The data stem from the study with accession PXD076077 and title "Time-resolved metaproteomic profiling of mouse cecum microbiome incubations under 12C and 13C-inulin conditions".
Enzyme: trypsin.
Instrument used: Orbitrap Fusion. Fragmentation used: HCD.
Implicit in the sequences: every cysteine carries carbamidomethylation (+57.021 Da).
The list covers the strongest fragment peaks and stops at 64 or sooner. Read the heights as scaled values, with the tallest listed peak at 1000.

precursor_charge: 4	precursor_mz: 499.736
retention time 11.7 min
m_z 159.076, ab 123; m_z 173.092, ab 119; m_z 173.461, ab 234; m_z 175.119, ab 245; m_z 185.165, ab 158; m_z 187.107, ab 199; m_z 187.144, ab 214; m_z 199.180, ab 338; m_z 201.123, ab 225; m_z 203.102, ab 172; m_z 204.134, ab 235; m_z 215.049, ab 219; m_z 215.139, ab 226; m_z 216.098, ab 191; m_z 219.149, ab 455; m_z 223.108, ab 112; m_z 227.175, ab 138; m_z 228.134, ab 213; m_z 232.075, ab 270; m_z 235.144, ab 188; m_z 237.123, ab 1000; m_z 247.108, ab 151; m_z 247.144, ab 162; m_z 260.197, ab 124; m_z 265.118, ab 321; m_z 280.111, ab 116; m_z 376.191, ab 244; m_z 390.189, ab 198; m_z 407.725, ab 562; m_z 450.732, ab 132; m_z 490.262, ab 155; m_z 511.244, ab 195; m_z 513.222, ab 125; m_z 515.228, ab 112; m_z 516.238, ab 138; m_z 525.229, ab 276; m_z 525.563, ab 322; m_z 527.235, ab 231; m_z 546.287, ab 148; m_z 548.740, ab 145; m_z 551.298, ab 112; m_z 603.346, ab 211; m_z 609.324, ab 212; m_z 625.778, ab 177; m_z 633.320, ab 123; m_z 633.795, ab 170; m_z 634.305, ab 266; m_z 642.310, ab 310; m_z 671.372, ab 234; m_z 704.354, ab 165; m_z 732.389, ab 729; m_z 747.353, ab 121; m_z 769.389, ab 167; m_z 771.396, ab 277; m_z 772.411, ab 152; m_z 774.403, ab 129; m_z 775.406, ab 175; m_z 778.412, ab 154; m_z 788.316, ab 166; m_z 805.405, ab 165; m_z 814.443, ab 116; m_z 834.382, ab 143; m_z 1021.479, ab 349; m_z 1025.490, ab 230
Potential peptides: {"NRHYAHMDAPGHADYIK": "strong"}
Cleavages seen: 8 of 16 | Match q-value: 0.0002 | Measured neutral mass: 1994.915 Da | Residues whose order the peaks leave open: N1-A5, M7-D8, P10-G11, A13-D14, I16-K17
Assigned peaks:
m_z 159.076, ab 123, assignment ?; m_z 173.092, ab 119, assignment ?; m_z 173.461, ab 234, assignment ?; m_z 175.119, ab 245, assignment ?; m_z 185.165, ab 158, assignment ?; m_z 187.107, ab 199, assignment ?; m_z 187.144, ab 214, assignment ?; m_z 199.180, ab 338, assignment ?; m_z 201.123, ab 225, assignment ?; m_z 203.102, ab 172, assignment ?; m_z 204.134, ab 235, assignment ?; m_z 215.049, ab 219, assignment ?; m_z 215.139, ab 226, assignment ?; m_z 216.098, ab 191, assignment ?; m_z 219.149, ab 455, assignment ?; m_z 223.108, ab 112, assignment ?; m_z 227.175, ab 138, assignment ?; m_z 228.134, ab 213, assignment ?; m_z 232.075, ab 270, assignment ?; m_z 235.144, ab 188, assignment ?; m_z 237.123, ab 1000, assignment ?; m_z 247.108, ab 151, assignment ?; m_z 247.144, ab 162, assignment ?; m_z 260.197, ab 124, assignment y2; m_z 265.118, ab 321, assignment ?; m_z 280.111, ab 116, assignment ?; m_z 376.191, ab 244, assignment ?; m_z 390.189, ab 198, assignment b6++; m_z 407.725, ab 562, assignment ?; m_z 450.732, ab 132, assignment y8++; m_z 490.262, ab 155, assignment ?; m_z 511.244, ab 195, assignment ?; m_z 513.222, ab 125, assignment b8++; m_z 515.228, ab 112, assignment ?; m_z 516.238, ab 138, assignment ?; m_z 525.229, ab 276, assignment b14+++; m_z 525.563, ab 322, assignment b14+++ isotope; m_z 527.235, ab 231, assignment ?; m_z 546.287, ab 148, assignment ?; m_z 548.740, ab 145, assignment b9++; m_z 551.298, ab 112, assignment ?; m_z 603.346, ab 211, assignment ?; m_z 609.324, ab 212, assignment y5; m_z 625.778, ab 177, assignment b11++; m_z 633.320, ab 123, assignment ?; m_z 633.795, ab 170, assignment ?; m_z 634.305, ab 266, assignment ?; m_z 642.310, ab 310, assignment b5; m_z 671.372, ab 234, assignment ?; m_z 704.354, ab 165, assignment ?; m_z 732.389, ab 729, assignment ?; m_z 747.353, ab 121, assignment ?; m_z 769.389, ab 167, assignment ?; m_z 771.396, ab 277, assignment ?; m_z 772.411, ab 152, assignment ?; m_z 774.403, ab 129, assignment ?; m_z 775.406, ab 175, assignment ?; m_z 778.412, ab 154, assignment ?; m_z 788.316, ab 166, assignment ?; m_z 805.405, ab 165, assignment ?; m_z 814.443, ab 116, assignment ?; m_z 834.382, ab 143, assignment ?; m_z 1021.479, ab 349, assignment ?; m_z 1025.490, ab 230, assignment ?
Another precursor seems to contribute: ACFVSETADENKK (3+, m/z 500.23): b2 232.075, y5 633.320, y6 704.354, y7 805.405, y9 1021.479